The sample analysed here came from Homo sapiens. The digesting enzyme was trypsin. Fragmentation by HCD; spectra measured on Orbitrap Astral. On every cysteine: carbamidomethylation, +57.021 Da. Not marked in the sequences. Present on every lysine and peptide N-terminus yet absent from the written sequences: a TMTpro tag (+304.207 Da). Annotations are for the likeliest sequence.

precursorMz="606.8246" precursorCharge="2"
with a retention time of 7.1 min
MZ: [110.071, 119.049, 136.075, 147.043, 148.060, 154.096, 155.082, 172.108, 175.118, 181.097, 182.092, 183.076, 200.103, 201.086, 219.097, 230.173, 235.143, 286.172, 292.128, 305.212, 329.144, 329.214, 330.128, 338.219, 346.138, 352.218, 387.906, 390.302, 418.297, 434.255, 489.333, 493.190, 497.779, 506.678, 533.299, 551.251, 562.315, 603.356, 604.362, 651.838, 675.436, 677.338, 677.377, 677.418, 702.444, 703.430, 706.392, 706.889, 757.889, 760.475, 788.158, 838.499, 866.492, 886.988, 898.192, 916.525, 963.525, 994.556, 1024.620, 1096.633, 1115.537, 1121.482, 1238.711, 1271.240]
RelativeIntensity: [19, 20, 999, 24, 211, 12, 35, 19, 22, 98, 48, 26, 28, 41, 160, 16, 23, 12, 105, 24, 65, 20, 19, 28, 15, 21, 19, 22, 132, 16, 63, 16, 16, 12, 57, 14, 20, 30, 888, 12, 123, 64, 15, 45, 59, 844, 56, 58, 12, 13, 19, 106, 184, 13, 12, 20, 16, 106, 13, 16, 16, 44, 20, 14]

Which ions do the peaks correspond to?
148.060 y1, 219.097 y2, 418.297 b1, 489.333 b2, 604.362 b3, 703.430 b4, 866.492 b5, 994.556 b6, 201.086 y2-H2O, 329.144 y3-H2O, 330.128 y3-NH3, 493.190 y4-NH3, 390.302 a1, 675.436 a4, 838.499 a5, 172.108 int(QA-CO), 200.103 int(QA), 292.128 int(YQ), 136.075 imm. Y, 305.212 whole tag

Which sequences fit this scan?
{"LADVYQAE": "99%"}